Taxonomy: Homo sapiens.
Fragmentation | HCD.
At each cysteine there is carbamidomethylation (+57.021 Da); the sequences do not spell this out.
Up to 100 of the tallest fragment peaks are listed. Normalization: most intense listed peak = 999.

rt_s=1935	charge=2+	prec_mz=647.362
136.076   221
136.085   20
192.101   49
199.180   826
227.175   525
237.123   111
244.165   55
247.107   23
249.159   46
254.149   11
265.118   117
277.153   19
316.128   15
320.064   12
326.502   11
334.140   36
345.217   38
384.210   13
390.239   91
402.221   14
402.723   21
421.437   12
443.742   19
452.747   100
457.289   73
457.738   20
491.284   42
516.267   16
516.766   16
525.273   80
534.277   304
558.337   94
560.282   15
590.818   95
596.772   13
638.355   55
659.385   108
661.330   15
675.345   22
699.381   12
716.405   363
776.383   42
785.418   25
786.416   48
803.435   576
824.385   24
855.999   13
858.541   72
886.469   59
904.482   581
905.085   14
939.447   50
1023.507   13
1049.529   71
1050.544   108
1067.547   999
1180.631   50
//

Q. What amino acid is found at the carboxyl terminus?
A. K (lysine).

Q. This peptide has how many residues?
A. 12 amino acid residues.

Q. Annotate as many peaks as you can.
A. y2 = 244.165 | y4 = 457.289 | y5 = 558.337 | y6 = 659.385 | y7 = 716.405 | y8 = 803.435 | y8++ = 402.221 | y9 = 904.482 | y9++ = 452.747 | y10 = 1067.547 | y10++ = 534.277 | y11 = 1180.631 | y11++ = 590.818 | b2 = 227.175 | b3 = 390.239 | b4 = 491.284 | y7-NH3 = 699.381 | y8-H2O = 785.418 | y8-NH3 = 786.416 | y9-H2O = 886.469 | y9-H2O++ = 443.742 | y10-H2O = 1049.529 | y10-H2O++ = 525.273 | a2 = 199.180 | p-H2O++ = 638.355 | internal YT-CO = 237.123 | internal YT-H2O = 247.107 | internal IY-CO = 249.159 | internal YT = 265.118 | internal IY = 277.153 | imm(Y) = 136.076

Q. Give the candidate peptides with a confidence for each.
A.
* IIYTSGTTGRPK - 99%

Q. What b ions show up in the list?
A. b2, b3 and b4.

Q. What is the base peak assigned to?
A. m/z 1067.547 is identified as y10, representing the last 10 residues (YTSGTTGRPK), charge 1+.

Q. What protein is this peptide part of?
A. Malonate--CoA ligase ACSF3, mitochondrial (ACSF3, Q4G176), residues 199 to 210.